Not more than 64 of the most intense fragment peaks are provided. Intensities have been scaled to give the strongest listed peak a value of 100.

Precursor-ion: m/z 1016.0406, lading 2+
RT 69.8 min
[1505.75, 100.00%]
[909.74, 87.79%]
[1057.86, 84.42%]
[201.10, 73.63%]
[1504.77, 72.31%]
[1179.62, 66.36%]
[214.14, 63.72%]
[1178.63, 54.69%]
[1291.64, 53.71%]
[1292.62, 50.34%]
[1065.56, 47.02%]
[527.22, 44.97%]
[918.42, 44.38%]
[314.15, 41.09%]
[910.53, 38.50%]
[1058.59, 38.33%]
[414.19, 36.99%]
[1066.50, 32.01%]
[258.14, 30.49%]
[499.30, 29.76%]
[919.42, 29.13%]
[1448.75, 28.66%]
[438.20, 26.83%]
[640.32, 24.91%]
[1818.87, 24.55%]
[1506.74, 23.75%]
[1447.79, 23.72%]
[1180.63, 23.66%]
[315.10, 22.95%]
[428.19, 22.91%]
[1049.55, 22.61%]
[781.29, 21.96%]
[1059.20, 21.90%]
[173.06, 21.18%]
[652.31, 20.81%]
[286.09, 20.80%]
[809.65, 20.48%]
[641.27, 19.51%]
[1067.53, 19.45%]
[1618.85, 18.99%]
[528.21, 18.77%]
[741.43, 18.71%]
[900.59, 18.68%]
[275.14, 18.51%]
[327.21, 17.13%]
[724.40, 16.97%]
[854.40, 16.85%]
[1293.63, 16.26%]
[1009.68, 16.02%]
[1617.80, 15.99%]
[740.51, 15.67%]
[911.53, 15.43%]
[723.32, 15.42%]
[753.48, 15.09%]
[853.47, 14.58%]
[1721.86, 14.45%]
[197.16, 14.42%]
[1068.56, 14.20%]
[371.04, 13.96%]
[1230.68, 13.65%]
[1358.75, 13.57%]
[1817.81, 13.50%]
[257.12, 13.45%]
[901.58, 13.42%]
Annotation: 275.14 (y2) | 438.20 (y3) | 652.31 (y5) | 781.29 (y6) | 918.42 (y7) | 1065.56 (y8) | 1178.63 (y9) | 1291.64 (y10) | 1447.79 (y12) | 724.40 (y12^2) | 1504.77 (y13) | 1617.80 (y14) | 809.65 (y14^2) | 1817.81 (y16) | 909.74 (y16^2) | 214.14 (b2) | 414.19 (b4) | 527.22 (b5) | 641.27 (b7) | 853.47 (b9) | 257.12 (y2-H2O) | 258.14 (y2-NH3) | 197.16 (b2-NH3) | 723.32 (b8-NH3) | 499.30 (a5) | 528.21 (b5 13C) | 919.42 (y7 13C) | 1066.50 (y8 13C) | 1292.62 (y10 13C) | 1618.85 (y14 13C)
Best match: VNPCIGGVILFHETLYQK 0.99
Modifications: none | Calculated monoisotopic mass: 2030.0659 Da | Precursor error: +0.4 ppm | Backbone bonds with an ion: 13 of 17 | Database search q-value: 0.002 | Protein match: Fructose-bisphosphate aldolase A (ALDOA, P04075) | Protein positions: 70-87 | Organism: Homo sapiens | Order taken from the database: V1-N2, P3-C4, T14-L15, Q17-K18

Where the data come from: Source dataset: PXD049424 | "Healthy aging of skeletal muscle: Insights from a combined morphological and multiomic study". Taxon: Homo sapiens. Sample conditions: material: skeletal muscle biopsy; clinical group: healthy (no neuromuscular disorder); extract: whole tissue protein lysate, tryptic digest. The enzyme used for digestion was trypsin. Instrument = Orbitrap Fusion Lumos; fragmentation = HCD. Fragment m/z values are accurate only to about 0.5.